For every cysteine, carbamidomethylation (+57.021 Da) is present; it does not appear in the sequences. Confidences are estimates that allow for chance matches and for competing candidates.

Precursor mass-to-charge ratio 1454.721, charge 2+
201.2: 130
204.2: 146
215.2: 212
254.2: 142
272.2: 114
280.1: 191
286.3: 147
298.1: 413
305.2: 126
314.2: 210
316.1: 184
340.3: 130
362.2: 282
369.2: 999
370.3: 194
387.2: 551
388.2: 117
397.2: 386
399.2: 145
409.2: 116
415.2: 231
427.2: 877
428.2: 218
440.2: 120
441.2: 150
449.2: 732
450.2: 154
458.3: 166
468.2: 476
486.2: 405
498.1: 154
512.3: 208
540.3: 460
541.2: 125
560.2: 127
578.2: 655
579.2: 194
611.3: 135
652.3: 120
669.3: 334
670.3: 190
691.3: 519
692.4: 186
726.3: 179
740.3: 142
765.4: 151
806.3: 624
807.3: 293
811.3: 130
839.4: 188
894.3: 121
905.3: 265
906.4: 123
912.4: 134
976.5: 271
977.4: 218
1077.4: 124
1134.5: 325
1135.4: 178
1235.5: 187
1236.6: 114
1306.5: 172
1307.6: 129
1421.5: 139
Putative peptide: VDVTAPSLEIEGLYDATGTAVDIESGTGK
P(correct): 99%
Could also be: none close
Matched intensity: 60% | Bond coverage: 20 of 28 | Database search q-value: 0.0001 | Protein's organism: Salmonella phage | Order taken from the database: V1-D2, P6-S7, L8-E9, I10-Y14, G28-K29
Peaks accounted for:
204.2,y2
305.2,y3
362.2,y4
449.2,y5
578.2,y6
691.3,y7
806.3,y8
905.3,y9
976.5,y10
1077.4,y11
1134.5,y12
1235.5,y13
1306.5,y14
1421.5,y15
215.2,b2
314.2,b3
415.2,b4
486.2,b5
670.3,b7
912.4,b9
560.2,y6-H2O
397.2,b4-H2O
468.2,b5-H2O
652.3,b7-H2O
765.4,b8-H2O
894.3,b9-H2O
286.3,a3
387.2,a4
458.3,a5
450.2,y5 M+1
579.2,y6 M+1
692.4,y7 M+1
807.3,y8 M+1
906.4,y9 M+1
1135.4,y12 M+1
1236.6,y13 M+1
1307.6,y14 M+1

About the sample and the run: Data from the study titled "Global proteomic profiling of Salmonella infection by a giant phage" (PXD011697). The sample derives from Salmonella phage SPN3US. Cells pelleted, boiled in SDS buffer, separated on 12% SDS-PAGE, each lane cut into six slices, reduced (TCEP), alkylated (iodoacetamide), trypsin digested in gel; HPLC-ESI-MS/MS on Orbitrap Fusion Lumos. Experimental condition: material: cells; medium: M9CA medium with glucose. The peptides result from digestion with trypsin. Which instrument? Orbitrap Fusion Lumos. The fragment scans are low resolution (about ±0.5 m/z).